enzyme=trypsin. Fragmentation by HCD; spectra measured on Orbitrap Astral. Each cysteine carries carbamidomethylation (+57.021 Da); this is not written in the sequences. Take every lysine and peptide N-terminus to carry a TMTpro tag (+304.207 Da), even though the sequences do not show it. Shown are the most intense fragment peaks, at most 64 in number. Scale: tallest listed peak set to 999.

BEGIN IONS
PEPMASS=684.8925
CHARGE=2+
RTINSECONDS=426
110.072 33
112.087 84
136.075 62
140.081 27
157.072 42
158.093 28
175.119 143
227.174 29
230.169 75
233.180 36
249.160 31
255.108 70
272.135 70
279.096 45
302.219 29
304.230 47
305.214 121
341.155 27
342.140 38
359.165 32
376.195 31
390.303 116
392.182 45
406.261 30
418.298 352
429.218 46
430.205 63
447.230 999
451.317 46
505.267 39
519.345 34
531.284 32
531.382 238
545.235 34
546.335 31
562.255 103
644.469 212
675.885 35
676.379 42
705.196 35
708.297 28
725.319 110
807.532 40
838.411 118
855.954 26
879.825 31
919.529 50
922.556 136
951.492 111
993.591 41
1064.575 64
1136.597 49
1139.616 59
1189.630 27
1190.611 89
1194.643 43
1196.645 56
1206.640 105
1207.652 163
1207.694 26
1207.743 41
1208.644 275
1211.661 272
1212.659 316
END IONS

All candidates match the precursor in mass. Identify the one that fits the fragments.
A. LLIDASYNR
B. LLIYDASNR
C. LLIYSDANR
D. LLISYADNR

B, i.e. LLIYDASNR. b and y ions matched: 7 for A, 13 for B, 9 for C and 7 for D.

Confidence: 99%
Marked peaks: Imm-R-NH3 = 112.087, Imm-Y = 136.075, y1-NH3 = 158.093, y1 = 175.119, internal LI = 227.174, y2-NH3 = 272.135, internal YD = 279.096, whole tag = 305.214, y3-NH3 = 359.165, y3 = 376.195, a1 = 390.303, internal IYD = 392.182, b1 = 418.298, y4-H2O = 429.218, y4-NH3 = 430.205, y4 = 447.230, internal LIYD = 505.267, b2 = 531.382, y5-NH3 = 545.235, y5 = 562.255, b3 = 644.469, p-H2O 2+ = 675.885, p-NH3 2+ = 676.379, y6-NH3 = 708.297, y6 = 725.319, b4 = 807.532, y7 = 838.411, b5 = 922.556, y8 = 951.492, b6 = 993.591